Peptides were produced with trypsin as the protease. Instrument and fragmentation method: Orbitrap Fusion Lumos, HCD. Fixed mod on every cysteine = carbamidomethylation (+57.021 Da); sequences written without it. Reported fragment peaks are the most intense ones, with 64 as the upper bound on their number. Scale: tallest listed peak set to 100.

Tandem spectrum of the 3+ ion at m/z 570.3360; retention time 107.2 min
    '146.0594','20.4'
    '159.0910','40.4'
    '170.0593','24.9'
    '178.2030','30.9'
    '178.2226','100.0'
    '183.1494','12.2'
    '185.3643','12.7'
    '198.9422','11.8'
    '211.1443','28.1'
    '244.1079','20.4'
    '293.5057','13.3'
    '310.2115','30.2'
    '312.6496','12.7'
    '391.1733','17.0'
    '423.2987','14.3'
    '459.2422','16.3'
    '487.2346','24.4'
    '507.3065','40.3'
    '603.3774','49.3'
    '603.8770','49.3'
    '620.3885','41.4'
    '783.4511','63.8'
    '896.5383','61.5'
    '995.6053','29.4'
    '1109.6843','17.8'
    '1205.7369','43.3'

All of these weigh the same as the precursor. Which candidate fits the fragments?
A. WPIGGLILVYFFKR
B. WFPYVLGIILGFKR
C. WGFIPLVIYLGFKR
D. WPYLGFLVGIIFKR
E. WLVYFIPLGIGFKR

It's C: WGFIPLVIYLGFKR. The number of matched b and y ions is 0 for A, 2 for B, 9 for C, 0 for D and 2 for E.

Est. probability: 0.99
Marked peaks:
159.0910,immonium W
183.1494,int. IP-CO
211.1443,int. IP
244.1079,b2
310.2115,int. PLV
391.1733,b3
423.2987,int. IPLV
507.3065,y4
603.3774,y10^2+
603.8770,y10^2+ isotope
620.3885,y5
783.4511,y6
896.5383,y7
995.6053,y8
1205.7369,y10